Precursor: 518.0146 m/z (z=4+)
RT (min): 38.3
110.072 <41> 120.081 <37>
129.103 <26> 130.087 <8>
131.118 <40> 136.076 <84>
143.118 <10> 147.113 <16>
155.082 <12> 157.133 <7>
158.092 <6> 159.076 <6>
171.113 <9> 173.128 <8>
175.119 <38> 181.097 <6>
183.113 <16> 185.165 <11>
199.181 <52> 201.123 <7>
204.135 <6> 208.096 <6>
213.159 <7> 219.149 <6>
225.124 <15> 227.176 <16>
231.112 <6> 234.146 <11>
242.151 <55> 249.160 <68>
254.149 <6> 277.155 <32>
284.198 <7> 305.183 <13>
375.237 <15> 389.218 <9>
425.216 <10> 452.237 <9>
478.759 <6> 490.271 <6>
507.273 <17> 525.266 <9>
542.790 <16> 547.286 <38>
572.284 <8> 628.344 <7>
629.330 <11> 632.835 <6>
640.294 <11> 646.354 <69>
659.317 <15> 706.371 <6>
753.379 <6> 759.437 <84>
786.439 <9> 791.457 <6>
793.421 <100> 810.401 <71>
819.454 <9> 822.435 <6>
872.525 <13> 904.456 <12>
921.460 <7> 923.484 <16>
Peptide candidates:
#1 RGTIMFLHGAPTQSFSYR | 99%
Modifications: none
Molecular formula: C93H141N27O25S
Monoisotopic mass: 2068.0313 Da
Precursor error: -1.0 ppm
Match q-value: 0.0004
Observed mass: 2068.029 Da
Ion assignments: imm(H) = 110.072, imm(F) = 120.081, imm(Y) = 136.076, b3^2 = 158.092, y1 = 175.119, y3 = 425.216, b8^2 = 478.759, b9^2 = 507.273, b10^2 = 542.790, y4 = 572.284, b12-H2O^2 = 632.835, y5 = 659.317, b6 = 706.371, a7 = 791.457, b7 = 819.454
Likely interfering peptide: LLGLDYQSK, charge 2, m/z 518.79; its peaks: y1 = 147.113, b2 = 227.176, y2 = 234.146, b3 = 284.198, y4 = 525.266, y5 = 640.294, y6 = 753.379, y7 = 810.401, y8 = 923.484

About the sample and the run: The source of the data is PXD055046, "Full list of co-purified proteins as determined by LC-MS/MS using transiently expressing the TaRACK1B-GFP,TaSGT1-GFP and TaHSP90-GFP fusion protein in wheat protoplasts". The sample originates from Triticum aestivum. Digest: trypsin. Method used for fragmentation: HCD.